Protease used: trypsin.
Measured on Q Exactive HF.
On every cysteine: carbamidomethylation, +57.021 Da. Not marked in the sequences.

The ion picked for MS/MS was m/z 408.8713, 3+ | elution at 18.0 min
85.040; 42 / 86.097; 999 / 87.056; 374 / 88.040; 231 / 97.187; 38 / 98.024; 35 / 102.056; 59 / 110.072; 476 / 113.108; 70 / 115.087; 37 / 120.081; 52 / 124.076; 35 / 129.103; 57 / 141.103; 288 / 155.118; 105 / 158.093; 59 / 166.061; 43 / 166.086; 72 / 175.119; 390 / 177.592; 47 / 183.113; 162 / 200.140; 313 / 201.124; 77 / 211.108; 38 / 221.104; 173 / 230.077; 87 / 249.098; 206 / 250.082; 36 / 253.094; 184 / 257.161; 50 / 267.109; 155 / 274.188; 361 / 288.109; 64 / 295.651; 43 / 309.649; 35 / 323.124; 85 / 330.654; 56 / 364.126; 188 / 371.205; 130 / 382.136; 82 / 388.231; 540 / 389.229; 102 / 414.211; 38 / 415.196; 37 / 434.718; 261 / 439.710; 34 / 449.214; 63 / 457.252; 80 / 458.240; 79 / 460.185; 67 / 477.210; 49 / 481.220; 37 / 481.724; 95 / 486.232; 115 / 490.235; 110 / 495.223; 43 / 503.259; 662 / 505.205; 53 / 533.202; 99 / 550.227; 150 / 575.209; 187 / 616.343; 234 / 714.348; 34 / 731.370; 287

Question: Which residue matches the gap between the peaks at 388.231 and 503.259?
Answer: Measured gap 115.028 versus residue mass 115.027: a match to aspartate (D).

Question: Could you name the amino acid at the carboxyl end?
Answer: Arginine (R)

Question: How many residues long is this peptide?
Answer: A total of 10 residues.

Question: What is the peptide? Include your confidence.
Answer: NLEHDLDNVR (prob. 99%)

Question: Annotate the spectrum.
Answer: y1 = 175.119, y2 = 274.188, y3 = 388.231, y4 = 503.259, y5 = 616.343, y6 = 731.370, y7^2 = 434.718, y1-NH3 = 158.093, y2-NH3 = 257.161, y3-NH3 = 371.205, y4-NH3 = 486.232, y6-NH3 = 714.348, y8-H2O^2 = 490.235, b2-NH3 = 211.108, b4-NH3 = 477.210, a1 = 87.056, a2 = 200.140, int(DN) = 230.077, int(EH-H2O) = 249.098, int(HD) = 253.094, int(EH) = 267.109, int(EHD-H2O) = 364.126, int(EHD) = 382.136, int(LEHD) = 495.223, imm(L/I) = 86.097, imm(D) = 88.040, imm(E) = 102.056, imm(H) = 110.072

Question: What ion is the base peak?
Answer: At m/z 86.097: imm(L/I), corresponding to the immonium ion of leucine or isoleucine.

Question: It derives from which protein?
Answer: Myosin heavy chain isoform L (Mhc, A0A1B1NJ80, Locusta migratoria), residues 1342 to 1351.

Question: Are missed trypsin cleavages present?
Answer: Zero missed sites.

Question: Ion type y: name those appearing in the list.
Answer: y1, y2, y3, y4, y5, y6 and y7.